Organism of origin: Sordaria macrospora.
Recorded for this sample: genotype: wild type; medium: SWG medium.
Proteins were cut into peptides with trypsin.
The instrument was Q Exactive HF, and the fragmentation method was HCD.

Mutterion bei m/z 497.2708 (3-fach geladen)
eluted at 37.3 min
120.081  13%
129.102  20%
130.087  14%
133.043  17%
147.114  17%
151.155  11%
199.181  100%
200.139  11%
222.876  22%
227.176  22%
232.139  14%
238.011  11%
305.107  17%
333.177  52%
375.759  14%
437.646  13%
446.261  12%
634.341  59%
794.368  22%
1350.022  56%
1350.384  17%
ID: LILTSPAC[+57.0215]TSIGEK, fairly high
Modifications: carbamidomethylation on C8; Mass error: +3.2 ppm; Explained intensity: 63%; Bond coverage: 6 of 13; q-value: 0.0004; Protein: Eukaryotic translation initiation factor 2 subunit gamma (SMACR_00630, A0A8S8ZV65); Taxon: Sordaria macrospora; Neutral mass: 1488.791 Da; Order not fixed by the main ion series: L3-A7, T9-S10, G12-E13
Annotated peaks: 129.102: y1-H2O, 130.087: y1-NH3, 133.043: immonium C(cam), 147.114: y1, 199.181: a2, 227.176: b2, 333.177: y3, 446.261: y4, 634.341: y6, 794.368: y7